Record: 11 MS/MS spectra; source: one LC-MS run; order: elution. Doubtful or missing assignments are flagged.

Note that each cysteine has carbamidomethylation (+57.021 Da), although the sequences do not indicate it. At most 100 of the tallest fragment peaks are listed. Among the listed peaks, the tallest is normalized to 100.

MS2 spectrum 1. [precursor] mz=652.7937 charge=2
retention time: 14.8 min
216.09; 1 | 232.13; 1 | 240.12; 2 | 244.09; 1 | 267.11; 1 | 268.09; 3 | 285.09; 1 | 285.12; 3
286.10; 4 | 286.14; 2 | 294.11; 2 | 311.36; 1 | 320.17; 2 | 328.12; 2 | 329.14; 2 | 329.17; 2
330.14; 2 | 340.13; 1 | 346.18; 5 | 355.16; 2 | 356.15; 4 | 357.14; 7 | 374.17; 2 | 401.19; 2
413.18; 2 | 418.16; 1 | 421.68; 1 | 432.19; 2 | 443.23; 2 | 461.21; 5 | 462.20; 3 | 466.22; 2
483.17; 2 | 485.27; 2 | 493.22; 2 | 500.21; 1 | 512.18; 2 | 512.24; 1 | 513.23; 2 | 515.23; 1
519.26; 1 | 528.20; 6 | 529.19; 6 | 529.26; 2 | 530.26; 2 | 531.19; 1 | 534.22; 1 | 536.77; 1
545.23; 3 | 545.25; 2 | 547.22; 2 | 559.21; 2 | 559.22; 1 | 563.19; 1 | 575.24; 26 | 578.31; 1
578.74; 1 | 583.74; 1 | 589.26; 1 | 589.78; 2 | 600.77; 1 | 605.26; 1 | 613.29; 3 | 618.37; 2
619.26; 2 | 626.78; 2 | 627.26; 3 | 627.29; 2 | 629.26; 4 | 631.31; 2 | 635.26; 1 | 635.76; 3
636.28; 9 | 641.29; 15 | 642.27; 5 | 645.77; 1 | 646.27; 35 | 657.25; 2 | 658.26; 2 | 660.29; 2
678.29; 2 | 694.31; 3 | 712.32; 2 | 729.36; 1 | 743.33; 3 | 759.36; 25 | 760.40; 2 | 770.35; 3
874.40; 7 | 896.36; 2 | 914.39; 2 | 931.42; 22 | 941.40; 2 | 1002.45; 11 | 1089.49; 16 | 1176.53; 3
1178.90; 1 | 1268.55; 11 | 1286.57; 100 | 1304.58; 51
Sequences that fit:
#1 QSSAGN[+0.9840]LANDNGR (prob. 0.50)
#2 QSSAGNLAN[+0.9840]DNGR (prob. 0.40)
Protein: TonB dependent receptor (CCNA_03615, A0A0H3CDK2)
What each peak is (best match):
mz,ion
285.12,b_3-H2O
286.10,b_3-NH3
286.14,int GN[+0.9840]L
346.18,y_3
356.15,b_4-H2O
357.14,b_4-NH3
374.17,b_4
413.18,b_5-H2O
461.21,y_4
466.22,y_9²⁺
493.22,y_10-NH3²⁺
528.20,b_6-H2O
529.19,b_6-NH3
545.25,y_11²⁺
629.26,y_6-NH3
641.29,b_7-H2O
642.27,b_7-NH3
712.32,b_8-H2O
874.40,y_8
914.39,y_9-NH3
931.42,y_9
941.40,b_10-H2O
1002.45,y_10
1089.49,y_11
1176.53,y_12
1304.58,precursor

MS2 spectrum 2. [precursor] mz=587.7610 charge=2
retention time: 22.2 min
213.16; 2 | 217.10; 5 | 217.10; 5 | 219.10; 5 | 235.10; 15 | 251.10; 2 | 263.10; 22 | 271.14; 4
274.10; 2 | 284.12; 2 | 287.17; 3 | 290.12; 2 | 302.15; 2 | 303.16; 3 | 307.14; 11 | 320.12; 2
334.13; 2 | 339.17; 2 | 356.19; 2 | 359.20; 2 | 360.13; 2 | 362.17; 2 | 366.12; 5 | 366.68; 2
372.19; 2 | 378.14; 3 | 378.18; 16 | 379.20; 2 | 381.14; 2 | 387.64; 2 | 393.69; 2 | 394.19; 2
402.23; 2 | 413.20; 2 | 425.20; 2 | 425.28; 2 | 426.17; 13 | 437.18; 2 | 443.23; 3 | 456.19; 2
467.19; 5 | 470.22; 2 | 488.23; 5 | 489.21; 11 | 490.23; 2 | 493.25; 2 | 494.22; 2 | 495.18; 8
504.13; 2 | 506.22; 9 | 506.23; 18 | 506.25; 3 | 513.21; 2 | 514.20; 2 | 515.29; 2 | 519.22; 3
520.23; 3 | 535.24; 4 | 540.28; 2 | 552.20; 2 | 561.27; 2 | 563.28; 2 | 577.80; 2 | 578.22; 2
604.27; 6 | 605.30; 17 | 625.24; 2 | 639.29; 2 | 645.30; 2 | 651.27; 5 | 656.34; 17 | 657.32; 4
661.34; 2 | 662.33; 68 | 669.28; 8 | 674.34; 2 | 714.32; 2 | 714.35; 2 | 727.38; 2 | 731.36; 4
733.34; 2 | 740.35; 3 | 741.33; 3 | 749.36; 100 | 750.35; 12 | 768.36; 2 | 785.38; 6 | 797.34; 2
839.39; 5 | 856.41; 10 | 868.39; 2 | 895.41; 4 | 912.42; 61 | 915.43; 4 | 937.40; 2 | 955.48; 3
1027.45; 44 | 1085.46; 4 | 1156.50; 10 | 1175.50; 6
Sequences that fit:
#1 FDYSGVQACK (prob. 0.99)
Calculated monoisotopic mass: 1173.5125 Da
Explained intensity: 66%
Backbone bonds with an ion: 8 of 9
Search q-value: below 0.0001
Protein: Carbamoyl phosphate synthase large chain (carB, Q9A4D6)
What each peak is:
mz,ion
235.10,a_2
251.10,int YS
263.10,b_2
290.12,y_2-NH3
303.16,y_5²⁺
307.14,y_2
356.19,int GVQA
360.13,int QAC
372.19,int SGVQ
378.18,y_3
426.17,b_3
488.23,y_4-H2O
489.21,y_4-NH3
495.18,b_4-H2O
506.23,y_4
513.21,b_4
552.20,b_5-H2O
605.30,y_5
645.30,y_6-NH3
651.27,b_6-H2O
662.33,y_6
669.28,b_6
731.36,y_7-H2O
749.36,y_7
797.34,b_7
868.39,b_8
912.42,y_8
1027.45,y_9

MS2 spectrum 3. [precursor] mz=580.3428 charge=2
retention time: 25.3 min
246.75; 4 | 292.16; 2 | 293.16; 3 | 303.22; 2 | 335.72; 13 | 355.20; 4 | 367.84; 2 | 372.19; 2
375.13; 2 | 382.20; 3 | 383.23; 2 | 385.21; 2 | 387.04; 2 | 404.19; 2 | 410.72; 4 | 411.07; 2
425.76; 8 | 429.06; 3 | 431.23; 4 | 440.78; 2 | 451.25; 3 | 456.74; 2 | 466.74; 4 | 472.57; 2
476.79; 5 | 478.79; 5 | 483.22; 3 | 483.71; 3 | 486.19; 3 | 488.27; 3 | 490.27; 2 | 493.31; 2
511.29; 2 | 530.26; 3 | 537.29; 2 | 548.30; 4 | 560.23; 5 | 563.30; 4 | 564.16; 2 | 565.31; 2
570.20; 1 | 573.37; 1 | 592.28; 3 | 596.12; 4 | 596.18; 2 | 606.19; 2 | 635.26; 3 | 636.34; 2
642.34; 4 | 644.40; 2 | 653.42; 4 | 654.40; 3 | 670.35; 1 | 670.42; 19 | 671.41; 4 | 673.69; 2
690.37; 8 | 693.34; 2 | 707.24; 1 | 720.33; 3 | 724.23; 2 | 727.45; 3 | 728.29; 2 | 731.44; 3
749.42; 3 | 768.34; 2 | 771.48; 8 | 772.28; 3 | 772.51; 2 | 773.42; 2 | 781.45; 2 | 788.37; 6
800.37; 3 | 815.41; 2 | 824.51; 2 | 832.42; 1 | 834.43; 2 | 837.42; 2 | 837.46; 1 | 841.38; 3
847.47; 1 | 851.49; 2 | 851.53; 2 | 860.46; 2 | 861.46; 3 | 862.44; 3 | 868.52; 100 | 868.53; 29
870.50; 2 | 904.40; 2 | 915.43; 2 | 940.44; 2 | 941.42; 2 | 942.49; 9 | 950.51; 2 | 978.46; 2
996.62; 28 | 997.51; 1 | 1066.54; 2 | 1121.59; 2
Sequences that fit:
#1 YKPTPTLAIR (prob. 0.99)
Calculated monoisotopic mass: 1158.6761 Da
Explained intensity: 41%
Backbone bonds with an ion: 5 of 9
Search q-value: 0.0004
Protein: TonB-dependent receptor protein (CCNA_00224, A0A0H3C698)
What each peak is:
mz,ion
335.72,y_6²⁺
372.19,b_3-NH3
383.23,int PTLA
425.76,y_8-H2O²⁺
490.27,b_4
573.37,y_5
670.35,b_6-H2O
670.42,y_6
771.48,y_7
851.49,y_8-NH3
868.52,y_8
996.62,y_9

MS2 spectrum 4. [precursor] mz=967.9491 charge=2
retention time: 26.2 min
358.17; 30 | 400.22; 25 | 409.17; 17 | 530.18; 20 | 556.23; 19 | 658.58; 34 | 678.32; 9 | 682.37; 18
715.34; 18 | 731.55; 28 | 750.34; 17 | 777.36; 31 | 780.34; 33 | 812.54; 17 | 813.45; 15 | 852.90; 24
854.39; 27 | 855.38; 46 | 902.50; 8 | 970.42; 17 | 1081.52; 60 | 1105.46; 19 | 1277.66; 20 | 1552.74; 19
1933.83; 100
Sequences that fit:
#1 ATVQGPDGQQVPVQM[+15.9949]GSYG (prob. 0.85)
Calculated monoisotopic mass: 1933.8840 Da
Explained intensity: 25%
Backbone bonds with an ion: 6 of 18
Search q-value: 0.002
Protein: Proline--tRNA ligase (proS, B8GWT1)
What each peak is:
mz,ion
400.22,b_4
530.18,y_5
854.39,b_9
1081.52,b_11
1277.66,b_13
1552.74,b_15

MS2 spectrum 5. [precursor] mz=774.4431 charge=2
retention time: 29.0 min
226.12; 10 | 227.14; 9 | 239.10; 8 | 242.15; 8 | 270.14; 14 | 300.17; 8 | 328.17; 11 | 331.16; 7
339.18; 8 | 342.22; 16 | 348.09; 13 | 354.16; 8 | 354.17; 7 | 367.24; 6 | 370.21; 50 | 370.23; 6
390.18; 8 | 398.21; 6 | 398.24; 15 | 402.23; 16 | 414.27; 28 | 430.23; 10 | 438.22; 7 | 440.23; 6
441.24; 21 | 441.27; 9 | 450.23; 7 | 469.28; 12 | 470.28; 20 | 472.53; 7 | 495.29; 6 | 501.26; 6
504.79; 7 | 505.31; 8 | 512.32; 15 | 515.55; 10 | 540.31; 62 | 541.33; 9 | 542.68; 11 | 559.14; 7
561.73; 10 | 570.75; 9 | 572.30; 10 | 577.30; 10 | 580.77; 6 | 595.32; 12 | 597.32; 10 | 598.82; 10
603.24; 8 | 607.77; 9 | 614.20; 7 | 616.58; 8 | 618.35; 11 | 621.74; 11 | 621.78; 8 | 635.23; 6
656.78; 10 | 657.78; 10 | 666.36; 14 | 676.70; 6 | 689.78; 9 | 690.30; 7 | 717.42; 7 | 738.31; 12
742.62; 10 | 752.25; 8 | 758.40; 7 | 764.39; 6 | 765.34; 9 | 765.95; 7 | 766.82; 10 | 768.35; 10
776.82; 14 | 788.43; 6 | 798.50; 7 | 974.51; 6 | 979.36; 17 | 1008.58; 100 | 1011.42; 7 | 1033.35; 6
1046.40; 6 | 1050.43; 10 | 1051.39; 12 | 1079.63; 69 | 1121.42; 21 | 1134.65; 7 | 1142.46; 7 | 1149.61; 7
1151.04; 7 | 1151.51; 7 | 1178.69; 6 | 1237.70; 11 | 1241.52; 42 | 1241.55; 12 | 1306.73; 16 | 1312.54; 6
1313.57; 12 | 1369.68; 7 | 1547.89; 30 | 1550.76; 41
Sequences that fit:
#1 AVAAGVAPNALAQPVAK (prob. 0.65)
What each peak is:
mz,ion
242.15,b_3
342.22,a_5
354.17,int APNA
370.21,b_5
414.27,y_4
469.28,b_6
504.79,y_10²⁺
512.32,a_7
540.31,b_7
595.32,int PNALAQ
618.35,y_13²⁺
1008.58,y_10
1079.63,y_11
1134.65,b_13
1178.69,y_12
1306.73,y_14
1547.89,precursor

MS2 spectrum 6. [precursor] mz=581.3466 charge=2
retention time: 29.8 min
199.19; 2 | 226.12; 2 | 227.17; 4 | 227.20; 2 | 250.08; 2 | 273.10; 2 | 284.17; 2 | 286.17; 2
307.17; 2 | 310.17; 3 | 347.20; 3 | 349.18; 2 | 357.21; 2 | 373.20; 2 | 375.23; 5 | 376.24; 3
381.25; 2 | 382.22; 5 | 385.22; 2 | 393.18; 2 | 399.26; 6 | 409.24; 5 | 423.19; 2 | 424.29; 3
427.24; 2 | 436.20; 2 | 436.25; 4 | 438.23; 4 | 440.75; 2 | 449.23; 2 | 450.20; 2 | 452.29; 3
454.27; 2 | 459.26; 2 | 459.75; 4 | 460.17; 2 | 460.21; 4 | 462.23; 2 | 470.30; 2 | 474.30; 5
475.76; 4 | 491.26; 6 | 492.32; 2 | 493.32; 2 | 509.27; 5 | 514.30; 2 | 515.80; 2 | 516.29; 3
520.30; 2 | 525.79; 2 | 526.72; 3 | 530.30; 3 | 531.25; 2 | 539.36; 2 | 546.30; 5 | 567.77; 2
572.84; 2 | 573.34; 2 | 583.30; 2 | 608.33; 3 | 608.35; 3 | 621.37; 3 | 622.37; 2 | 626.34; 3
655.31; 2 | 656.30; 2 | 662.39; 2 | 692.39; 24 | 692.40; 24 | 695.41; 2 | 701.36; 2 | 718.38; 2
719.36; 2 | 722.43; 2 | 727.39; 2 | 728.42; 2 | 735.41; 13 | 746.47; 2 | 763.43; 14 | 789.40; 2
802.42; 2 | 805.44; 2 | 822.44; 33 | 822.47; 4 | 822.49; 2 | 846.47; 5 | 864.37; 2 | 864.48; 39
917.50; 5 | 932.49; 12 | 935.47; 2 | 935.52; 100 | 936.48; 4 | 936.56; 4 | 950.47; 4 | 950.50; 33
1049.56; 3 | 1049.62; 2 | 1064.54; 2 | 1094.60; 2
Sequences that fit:
#1 LIATAPSVVYK (prob. 0.99)
Calculated monoisotopic mass: 1160.6805 Da
Explained intensity: 44%
Backbone bonds with an ion: 6 of 10
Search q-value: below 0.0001
Protein: Elongation factor 4 (lepA, B8H2Z7)
What each peak is:
mz,ion
227.17,b_2
310.17,y_2
381.25,b_4-H2O
382.22,y_7²⁺
399.26,b_4
409.24,y_3
452.29,b_5-H2O
459.26,y_9-H2O²⁺
459.75,y_9-NH3²⁺
470.30,b_5
515.80,y_10-H2O²⁺
516.29,y_10-NH3²⁺
572.84,precursor-NH3²⁺
573.34,precursor-NH3²⁺ M+1
692.40,y_6
763.43,y_7
846.47,y_8-H2O
864.48,y_8
917.50,y_9-H2O
935.52,y_9

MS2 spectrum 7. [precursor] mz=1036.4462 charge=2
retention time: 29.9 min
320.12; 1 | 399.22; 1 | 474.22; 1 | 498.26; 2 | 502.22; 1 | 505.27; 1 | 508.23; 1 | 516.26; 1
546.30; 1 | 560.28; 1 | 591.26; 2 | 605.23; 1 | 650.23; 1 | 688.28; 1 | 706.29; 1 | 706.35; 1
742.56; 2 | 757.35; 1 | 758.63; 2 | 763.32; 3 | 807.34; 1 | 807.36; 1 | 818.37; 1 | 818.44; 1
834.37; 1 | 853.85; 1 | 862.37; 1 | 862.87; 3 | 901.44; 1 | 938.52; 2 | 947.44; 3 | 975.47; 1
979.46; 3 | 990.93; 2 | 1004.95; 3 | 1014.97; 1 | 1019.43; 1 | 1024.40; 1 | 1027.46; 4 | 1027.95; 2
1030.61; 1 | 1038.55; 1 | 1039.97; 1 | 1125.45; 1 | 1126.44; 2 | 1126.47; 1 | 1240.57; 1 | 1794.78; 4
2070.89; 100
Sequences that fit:
#1 IGDGFDSAALTGEDNADTM[+15.9949]R (prob. 0.60)
What each peak is:
mz,ion
591.26,y_5-H2O
706.29,y_6-NH3
763.32,b_8
834.37,b_9
947.44,b_10
1024.40,y_9
1027.46,precursor-H2O²⁺
1027.95,precursor-NH3²⁺
1125.45,y_10

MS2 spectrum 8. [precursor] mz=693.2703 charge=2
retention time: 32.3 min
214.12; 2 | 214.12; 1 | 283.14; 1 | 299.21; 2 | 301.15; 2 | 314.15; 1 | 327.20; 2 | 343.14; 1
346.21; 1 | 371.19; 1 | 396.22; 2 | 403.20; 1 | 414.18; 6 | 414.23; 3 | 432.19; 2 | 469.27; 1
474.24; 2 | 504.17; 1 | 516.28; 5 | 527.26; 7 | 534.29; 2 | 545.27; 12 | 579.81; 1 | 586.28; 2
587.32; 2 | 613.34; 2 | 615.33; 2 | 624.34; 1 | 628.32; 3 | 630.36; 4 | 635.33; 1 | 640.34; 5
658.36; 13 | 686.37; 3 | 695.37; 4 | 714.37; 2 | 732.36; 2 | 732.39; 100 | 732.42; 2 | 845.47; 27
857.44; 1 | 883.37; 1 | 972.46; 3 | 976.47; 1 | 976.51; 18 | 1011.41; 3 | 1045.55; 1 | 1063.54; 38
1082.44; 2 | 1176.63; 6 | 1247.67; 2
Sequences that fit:
#1 DGMAEDDFDGWK (prob. 0.65)
What each peak is:
mz,ion
504.17,b_5
1011.41,y_8
1082.44,y_9

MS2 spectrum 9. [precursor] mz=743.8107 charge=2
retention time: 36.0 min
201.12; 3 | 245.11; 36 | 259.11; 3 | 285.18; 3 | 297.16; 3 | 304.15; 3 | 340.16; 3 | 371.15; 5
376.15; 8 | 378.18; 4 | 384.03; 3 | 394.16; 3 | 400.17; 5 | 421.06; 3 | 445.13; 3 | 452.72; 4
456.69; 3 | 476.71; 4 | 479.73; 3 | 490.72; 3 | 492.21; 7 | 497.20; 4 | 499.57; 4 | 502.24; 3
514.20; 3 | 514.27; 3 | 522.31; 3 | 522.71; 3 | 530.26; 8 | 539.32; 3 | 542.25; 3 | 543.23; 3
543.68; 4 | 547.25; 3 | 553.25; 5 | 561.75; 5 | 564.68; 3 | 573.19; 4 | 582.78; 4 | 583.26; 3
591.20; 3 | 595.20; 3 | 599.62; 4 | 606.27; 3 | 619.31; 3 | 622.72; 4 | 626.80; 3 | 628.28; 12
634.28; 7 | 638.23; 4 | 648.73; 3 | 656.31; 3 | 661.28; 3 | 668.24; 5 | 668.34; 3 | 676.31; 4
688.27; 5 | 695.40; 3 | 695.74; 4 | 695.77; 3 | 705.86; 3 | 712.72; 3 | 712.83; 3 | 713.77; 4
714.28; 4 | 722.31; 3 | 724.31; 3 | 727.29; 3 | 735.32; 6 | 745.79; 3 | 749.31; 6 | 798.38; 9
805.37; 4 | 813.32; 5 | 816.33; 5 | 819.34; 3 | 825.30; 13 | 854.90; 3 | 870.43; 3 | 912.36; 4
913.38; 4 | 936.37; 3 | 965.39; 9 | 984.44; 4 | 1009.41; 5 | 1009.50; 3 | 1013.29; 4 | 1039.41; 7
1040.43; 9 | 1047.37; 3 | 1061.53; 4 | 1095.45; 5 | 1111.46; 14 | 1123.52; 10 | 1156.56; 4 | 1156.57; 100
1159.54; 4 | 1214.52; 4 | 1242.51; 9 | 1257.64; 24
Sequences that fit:
#1 YDFASDNVAGAMPE (prob. 0.70)
What each peak is:
mz,ion
245.11,y_2
376.15,y_3
497.20,b_4
656.31,y_7-H2O
813.32,b_7
912.36,b_8
965.39,b_9-H2O
1040.43,b_10
1111.46,b_11
1242.51,b_12

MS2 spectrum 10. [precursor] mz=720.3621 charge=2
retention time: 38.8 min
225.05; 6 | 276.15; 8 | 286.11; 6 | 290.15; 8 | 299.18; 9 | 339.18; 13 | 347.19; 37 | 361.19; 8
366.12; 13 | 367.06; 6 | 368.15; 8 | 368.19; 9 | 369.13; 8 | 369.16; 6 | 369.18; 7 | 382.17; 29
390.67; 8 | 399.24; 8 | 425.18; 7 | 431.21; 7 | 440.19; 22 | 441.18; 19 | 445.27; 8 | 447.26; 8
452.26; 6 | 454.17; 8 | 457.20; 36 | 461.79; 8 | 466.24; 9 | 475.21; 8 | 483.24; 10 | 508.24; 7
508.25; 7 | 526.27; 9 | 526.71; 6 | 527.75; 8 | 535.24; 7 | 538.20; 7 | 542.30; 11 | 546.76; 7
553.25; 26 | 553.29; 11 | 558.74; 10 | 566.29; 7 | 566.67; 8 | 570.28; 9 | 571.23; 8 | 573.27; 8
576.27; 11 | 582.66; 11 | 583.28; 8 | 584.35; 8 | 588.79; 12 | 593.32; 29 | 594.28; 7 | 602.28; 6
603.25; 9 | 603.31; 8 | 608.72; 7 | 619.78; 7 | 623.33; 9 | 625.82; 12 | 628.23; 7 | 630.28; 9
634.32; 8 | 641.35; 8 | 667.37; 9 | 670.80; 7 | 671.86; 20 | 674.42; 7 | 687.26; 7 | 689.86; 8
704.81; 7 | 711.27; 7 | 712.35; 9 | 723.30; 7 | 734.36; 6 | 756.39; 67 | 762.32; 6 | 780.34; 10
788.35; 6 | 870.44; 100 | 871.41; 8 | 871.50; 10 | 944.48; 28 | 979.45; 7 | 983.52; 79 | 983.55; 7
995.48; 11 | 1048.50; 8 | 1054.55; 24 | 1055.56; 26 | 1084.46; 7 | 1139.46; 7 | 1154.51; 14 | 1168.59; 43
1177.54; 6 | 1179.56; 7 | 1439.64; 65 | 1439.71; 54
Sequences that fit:
#1 GDVNAINYFVAQ[+0.9840]K (prob. 0.98)
Calculated monoisotopic mass: 1438.7092 Da
Explained intensity: 39%
Backbone bonds with an ion: 8 of 12
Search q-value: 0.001
Protein: Protein QmcA (CCNA_03485, A0A0H3CDE5)
What each peak is:
mz,ion
276.15,y_2
347.19,y_3
368.15,b_4-H2O
425.18,int NYF
457.20,b_5
570.28,b_6
593.32,y_5
625.82,y_11-NH3²⁺
756.39,y_6
870.44,y_7
983.52,y_8
1054.55,y_9
1055.56,y_9 M+1
1168.59,y_10
1439.71,precursor

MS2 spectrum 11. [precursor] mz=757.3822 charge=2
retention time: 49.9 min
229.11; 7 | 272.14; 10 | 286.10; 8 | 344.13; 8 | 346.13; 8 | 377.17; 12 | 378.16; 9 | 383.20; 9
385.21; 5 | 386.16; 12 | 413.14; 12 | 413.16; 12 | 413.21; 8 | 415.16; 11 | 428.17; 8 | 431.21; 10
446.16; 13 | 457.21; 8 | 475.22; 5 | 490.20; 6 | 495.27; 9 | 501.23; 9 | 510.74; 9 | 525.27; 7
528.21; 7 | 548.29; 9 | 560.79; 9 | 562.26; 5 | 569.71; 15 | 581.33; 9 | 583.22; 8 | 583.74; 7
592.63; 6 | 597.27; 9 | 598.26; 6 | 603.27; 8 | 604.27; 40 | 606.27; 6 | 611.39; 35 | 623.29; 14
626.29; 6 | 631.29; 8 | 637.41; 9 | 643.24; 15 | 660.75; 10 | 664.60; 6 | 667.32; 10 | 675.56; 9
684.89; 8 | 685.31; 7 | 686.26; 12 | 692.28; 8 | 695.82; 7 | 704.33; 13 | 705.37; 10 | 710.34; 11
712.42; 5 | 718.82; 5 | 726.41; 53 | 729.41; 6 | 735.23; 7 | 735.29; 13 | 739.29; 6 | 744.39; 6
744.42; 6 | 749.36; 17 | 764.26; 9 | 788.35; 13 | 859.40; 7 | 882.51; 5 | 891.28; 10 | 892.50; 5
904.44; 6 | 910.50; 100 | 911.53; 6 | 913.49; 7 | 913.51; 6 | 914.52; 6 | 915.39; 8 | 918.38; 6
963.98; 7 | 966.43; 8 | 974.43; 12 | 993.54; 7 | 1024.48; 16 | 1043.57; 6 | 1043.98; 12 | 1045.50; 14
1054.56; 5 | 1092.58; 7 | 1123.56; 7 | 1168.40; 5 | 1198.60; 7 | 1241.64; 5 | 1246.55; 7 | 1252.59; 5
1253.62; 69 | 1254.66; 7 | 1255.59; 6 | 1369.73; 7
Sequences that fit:
#1 RLDLLDPSPMDIE (prob. 0.70)
What each peak is:
mz,ion
344.13,int PMD
385.21,b_3
457.21,int PMDI
495.27,b_9-H2O²⁺
560.79,b_10-H2O²⁺
604.27,y_5
611.39,b_5
726.41,b_6
788.35,y_7
892.50,b_8-H2O
910.50,b_8
1253.62,b_11

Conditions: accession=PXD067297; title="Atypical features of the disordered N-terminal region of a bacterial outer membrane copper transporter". Organism of origin: Caulobacter vibrioides NA1000. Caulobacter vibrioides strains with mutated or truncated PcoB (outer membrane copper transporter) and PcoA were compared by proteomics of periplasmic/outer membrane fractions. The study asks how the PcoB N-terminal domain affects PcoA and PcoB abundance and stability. Recorded for this sample: strain: NA1000; medium: PYE. Proteins were cut into peptides with trypsin. Acquisition was done on timsTOF Pro.